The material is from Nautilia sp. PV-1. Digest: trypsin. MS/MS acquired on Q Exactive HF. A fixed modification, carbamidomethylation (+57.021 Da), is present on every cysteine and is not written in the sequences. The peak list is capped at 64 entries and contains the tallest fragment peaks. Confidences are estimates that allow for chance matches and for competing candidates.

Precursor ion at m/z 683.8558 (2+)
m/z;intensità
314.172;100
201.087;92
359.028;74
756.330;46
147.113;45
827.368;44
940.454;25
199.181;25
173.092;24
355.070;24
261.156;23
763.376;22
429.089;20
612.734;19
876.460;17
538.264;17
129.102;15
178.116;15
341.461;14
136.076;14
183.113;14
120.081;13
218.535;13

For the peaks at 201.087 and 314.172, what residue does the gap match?
Gap: 113.085 | Match: leucine or isoleucine (L/I) | Residue mass: 113.084

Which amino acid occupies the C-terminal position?
K, lysine.

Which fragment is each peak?
147.113 -> y1, 261.156 -> y2, 538.264 -> y4, 756.330 -> y6, 827.368 -> y7, 940.454 -> y8, 201.087 -> b2, 314.172 -> b3, 129.102 -> y1-H2O, 763.376 -> y7-CH4SO, 876.460 -> y8-CH4SO, 173.092 -> a2, 136.076 -> Imm-Y

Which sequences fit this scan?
{"AELILAM[+15.9949]AYNNK": 0.99}

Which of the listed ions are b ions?
b2 and b3.